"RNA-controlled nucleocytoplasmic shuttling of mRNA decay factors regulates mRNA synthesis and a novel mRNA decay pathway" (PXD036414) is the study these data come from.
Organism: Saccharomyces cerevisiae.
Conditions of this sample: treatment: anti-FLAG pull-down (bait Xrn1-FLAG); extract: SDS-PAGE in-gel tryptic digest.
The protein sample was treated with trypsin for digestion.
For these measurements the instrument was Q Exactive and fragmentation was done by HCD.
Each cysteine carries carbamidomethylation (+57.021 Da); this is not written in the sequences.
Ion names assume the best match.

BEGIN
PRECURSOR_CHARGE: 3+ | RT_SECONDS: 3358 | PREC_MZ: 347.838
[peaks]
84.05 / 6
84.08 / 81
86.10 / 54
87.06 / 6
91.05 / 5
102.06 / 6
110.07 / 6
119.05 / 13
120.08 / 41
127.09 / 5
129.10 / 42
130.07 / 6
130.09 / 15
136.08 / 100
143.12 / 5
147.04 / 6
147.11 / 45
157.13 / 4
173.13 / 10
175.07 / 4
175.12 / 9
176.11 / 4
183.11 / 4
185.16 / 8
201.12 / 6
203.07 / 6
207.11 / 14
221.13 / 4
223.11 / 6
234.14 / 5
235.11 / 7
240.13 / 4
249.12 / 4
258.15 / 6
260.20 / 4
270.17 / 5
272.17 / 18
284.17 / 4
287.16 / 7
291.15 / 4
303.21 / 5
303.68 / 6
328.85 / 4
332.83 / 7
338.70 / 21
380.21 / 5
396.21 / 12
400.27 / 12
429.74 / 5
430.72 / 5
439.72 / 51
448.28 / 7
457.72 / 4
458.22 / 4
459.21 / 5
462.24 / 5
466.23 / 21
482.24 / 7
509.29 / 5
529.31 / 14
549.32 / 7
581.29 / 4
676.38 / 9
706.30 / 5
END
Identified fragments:
immonium E-H2O	84.05
immonium K-NH3	84.08
immonium E	102.06
immonium F	120.08
immonium Y	136.08
y1	175.12
a2	223.11
y2	272.17
y5 2+	338.70
y6 2+	396.21
y3	400.27
y7-H2O 2+	430.72
y7 2+	439.72
y4	529.31
y5	676.38
Peptide: YSDFEKPR [near certain, 99%]
PTMs: none; Theoretical neutral mass: 1040.4927 Da; Explained intensity: 48%; Backbone bonds with an ion: 7 of 7; From protein: Nucleolar complex protein 14 (NOP14, Q99207)